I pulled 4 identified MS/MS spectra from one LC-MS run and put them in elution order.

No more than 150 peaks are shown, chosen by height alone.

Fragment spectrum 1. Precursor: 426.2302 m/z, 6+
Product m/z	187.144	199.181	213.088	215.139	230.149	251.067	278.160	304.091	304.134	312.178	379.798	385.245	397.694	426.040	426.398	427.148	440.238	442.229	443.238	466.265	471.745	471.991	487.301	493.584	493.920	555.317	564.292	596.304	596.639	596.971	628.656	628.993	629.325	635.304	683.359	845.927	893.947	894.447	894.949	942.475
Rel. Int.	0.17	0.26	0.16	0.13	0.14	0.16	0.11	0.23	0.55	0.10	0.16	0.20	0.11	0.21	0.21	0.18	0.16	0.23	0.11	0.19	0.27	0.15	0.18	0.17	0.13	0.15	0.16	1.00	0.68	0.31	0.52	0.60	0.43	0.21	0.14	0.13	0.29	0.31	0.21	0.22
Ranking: {"LLTKPDPPGYRPEKFEDKQHR via the M+1 peak": "85%"}
Fragment annotation: 187.144 (internal LT-CO), 199.181 (a2), 213.088 (internal PD), 215.139 (internal LT), 230.149 (internal TK), 312.178 (y2), 440.238 (y3), 442.229 (internal TKPD), 596.304 (y14+++), 596.639 (y14+++ 13C), 596.971 (y14+++ 13C2), 628.656 (y15+++), 628.993 (y15+++ 13C), 629.325 (y15+++ 13C2), 683.359 (y5), 893.947 (y14++), 894.447 (y14++ 13C), 894.949 (y14++ 13C2), 942.475 (y15++)

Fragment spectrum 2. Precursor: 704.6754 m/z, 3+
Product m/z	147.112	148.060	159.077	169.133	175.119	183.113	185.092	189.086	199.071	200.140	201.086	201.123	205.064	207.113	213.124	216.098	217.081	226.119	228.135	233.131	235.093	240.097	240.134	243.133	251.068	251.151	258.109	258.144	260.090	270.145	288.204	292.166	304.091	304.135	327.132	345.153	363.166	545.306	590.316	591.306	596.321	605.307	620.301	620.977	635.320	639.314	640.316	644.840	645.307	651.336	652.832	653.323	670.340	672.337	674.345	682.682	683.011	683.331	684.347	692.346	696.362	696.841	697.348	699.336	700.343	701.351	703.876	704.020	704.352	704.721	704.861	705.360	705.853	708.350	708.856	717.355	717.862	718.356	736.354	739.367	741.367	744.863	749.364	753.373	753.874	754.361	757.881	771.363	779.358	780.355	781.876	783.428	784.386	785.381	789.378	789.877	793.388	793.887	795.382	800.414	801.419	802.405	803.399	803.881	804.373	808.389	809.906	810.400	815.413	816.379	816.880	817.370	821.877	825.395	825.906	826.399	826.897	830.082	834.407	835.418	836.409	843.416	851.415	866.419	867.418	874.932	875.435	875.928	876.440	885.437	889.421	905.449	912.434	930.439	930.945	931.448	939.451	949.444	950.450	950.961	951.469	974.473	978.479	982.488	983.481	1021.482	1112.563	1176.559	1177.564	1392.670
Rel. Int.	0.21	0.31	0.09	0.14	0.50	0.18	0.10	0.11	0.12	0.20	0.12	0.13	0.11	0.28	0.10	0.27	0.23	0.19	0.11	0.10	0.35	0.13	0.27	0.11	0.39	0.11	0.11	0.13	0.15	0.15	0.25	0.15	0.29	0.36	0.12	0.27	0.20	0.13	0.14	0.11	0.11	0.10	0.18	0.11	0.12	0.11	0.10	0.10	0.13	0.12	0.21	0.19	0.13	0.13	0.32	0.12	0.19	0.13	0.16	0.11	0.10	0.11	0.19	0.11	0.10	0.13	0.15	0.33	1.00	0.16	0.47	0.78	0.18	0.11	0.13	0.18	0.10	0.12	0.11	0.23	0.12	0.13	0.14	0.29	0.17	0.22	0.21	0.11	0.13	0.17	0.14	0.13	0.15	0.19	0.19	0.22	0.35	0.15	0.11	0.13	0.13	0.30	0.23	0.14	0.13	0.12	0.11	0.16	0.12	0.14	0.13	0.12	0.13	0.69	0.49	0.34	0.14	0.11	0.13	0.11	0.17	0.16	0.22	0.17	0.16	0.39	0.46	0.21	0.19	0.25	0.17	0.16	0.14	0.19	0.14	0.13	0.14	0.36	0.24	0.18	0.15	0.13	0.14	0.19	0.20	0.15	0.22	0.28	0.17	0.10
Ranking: {"FSQVSEEKNIM(ox)QEQLER via the M+1 peak": "99%"}
Fragment annotation: 175.119 (y1), 207.113 (a2), 345.153 (b3-H2O), 363.166 (b3), 545.306 (y4), 652.832 (y10++), 674.345 (y5), 683.011 (parent-CH4SO+++), 708.350 (y11-H2O++), 708.856 (y11-H2O++ 13C), 717.355 (y11++), 717.862 (y11++ 13C), 781.876 (y12++), 784.386 (y6-H2O), 785.381 (y6-NH3), 793.388 (y13-CH4SO++), 793.887 (y13-CH4SO++ 13C), 802.405 (y6), 816.379 (y13-H2O++), 816.880 (y13-H2O++ 13C), 825.395 (y13++), 866.419 (y14-NH3++), 874.932 (y14++), 875.435 (y14++ 13C), 875.928 (y14++ 13C2), 885.437 (y7-CH4SO), 930.439 (y15-NH3++), 930.945 (y15-NH3++ 13C), 931.448 (y15-NH3++ 13C2), 949.444 (y7), 950.450 (y7 13C), 1112.563 (y9-CH4SO), 1176.559 (y9), 1177.564 (y9 13C)

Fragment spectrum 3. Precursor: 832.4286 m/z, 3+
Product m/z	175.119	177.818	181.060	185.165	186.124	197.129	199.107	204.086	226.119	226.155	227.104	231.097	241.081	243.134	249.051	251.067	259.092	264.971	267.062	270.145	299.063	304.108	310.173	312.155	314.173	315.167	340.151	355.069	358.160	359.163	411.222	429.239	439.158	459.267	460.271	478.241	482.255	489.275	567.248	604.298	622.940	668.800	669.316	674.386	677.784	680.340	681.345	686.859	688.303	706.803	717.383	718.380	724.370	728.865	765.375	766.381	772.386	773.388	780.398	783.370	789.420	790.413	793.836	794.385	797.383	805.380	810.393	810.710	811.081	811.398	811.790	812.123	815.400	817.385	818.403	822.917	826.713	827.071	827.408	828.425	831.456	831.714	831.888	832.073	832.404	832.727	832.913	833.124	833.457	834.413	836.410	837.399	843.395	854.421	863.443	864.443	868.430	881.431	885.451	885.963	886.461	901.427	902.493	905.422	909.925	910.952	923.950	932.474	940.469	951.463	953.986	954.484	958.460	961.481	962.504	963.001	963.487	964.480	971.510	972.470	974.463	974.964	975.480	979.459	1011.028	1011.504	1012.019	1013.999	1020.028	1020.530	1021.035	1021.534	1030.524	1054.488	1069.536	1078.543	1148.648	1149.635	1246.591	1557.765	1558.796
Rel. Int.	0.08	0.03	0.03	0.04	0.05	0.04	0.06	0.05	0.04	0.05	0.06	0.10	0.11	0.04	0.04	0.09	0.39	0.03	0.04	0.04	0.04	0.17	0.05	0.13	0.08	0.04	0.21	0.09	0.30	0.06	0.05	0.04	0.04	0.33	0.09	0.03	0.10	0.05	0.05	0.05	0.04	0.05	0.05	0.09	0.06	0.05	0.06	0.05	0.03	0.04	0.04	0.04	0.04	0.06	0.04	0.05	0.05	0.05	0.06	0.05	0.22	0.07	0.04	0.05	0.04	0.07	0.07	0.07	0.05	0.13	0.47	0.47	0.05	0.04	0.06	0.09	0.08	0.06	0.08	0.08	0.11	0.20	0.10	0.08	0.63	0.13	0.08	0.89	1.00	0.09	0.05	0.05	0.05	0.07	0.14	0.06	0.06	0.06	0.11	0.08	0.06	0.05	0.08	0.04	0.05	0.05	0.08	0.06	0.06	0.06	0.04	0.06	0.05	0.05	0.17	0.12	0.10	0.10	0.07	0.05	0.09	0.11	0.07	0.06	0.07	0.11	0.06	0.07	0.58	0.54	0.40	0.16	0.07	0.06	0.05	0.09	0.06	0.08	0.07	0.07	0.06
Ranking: {"EEVVPATPISEHKGGKPEQPAPTP": "90%"}
Fragment annotation: 199.107 (y2-H2O), 231.097 (a2), 241.081 (b2-H2O), 259.092 (b2), 270.145 (internal PAT), 314.173 (y3), 340.151 (b3-H2O), 358.160 (b3), 359.163 (b3 13C), 482.255 (y5), 728.865 (b14-H2O++), 766.381 (b15++), 780.398 (y15++), 818.403 (y8-H2O), 828.425 (y16-NH3++), 836.410 (y8), 885.451 (y17++), 962.504 (y19-H2O++), 963.001 (y19-H2O++ 13C), 971.510 (y19++), 1011.028 (y20-H2O++), 1011.504 (y20-NH3++), 1020.028 (y20++), 1020.530 (y20++ 13C), 1021.035 (y20++ 13C2), 1021.534 (y20++ 13C3), 1078.543 (y11)

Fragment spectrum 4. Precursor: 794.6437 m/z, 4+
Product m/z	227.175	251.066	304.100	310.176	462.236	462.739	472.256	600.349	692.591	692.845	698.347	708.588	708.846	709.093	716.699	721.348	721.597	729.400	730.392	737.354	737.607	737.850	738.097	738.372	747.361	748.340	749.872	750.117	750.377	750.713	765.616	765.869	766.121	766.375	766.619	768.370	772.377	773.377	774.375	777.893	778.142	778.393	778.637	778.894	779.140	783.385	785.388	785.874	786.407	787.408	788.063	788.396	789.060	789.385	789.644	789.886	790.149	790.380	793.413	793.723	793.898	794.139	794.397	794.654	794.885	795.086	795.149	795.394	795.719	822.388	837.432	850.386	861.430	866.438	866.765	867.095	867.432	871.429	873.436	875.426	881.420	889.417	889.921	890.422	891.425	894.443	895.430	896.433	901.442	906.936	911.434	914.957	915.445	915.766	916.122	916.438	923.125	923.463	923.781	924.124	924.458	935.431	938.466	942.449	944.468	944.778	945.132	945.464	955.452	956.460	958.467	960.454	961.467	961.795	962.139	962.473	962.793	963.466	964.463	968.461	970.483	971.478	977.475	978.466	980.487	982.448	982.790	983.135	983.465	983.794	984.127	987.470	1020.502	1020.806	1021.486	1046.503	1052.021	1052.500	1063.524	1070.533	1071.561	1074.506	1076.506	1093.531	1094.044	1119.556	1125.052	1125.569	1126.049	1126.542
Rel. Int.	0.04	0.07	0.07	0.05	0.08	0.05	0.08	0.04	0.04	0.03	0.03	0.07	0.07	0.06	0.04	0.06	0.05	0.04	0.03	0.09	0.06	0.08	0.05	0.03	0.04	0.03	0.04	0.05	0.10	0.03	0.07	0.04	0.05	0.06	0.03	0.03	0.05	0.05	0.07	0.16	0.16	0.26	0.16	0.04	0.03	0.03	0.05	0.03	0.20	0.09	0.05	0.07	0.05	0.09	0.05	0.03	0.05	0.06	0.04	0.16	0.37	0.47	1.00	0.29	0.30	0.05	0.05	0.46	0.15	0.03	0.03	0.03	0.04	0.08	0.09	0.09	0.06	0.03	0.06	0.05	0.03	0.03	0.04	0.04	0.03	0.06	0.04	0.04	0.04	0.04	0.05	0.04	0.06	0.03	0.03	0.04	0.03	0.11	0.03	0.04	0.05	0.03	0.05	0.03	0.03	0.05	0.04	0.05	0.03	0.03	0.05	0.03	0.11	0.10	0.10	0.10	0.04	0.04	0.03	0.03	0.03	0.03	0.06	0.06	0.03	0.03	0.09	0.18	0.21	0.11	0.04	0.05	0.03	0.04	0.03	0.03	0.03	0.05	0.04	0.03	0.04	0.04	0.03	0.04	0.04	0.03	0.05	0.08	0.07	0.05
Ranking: {"LLDSM(ox)GYKTGYVYRNPEVFHGEKPAER via the M+3 peak": "90%", "LLDSM(ox)GYKTGYVYRN(deam)PEVFHGEKPAER via the M+2 peak": "10%"}
Fragment annotation under the best match: 227.175 (b2), 462.236 (y8++), 462.739 (y8++ 13C), 472.256 (y4), 600.349 (y5), 698.347 (y12++), 716.699 (y18+++), 729.400 (y6), 737.354 (y25++++), 737.607 (y25++++ 13C), 750.377 (y19+++), 750.713 (y19+++ 13C), 765.616 (y26++++), 765.869 (y26++++ 13C), 766.121 (y26++++ 13C2), 766.375 (y26++++ 13C3), 777.893 (parent-CH4SO++++), 778.142 (parent-CH4SO++++ 13C), 778.393 (parent-CH4SO++++ 13C2), 778.637 (parent-CH4SO++++ 13C3), 786.407 (y7), 787.408 (y7 13C), 789.385 (parent-H2O++++), 789.644 (parent-NH3++++), 793.898 (parent++++), 866.438 (y22+++), 866.765 (y22+++ 13C), 867.095 (y22+++ 13C2), 867.432 (y22+++ 13C3), 889.417 (b15++), 889.921 (b15++ 13C), 890.422 (b15++ 13C2), 914.957 (y15++), 915.445 (y23+++), 923.463 (y8), 944.468 (y24+++), 982.790 (y25+++), 1020.502 (y26+++), 1052.021 (b18++), 1070.533 (y9), 1125.052 (y19++), 1125.569 (b19++)

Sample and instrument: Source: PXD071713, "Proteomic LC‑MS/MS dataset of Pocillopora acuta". The sample under study is from Pocillopora acuta. Conditions of this sample: material: whole larvae (pool of 10); time: planula larva. The enzyme used for digestion was trypsin. The instrument in this experiment was Q Exactive HF; ions were fragmented by HCD.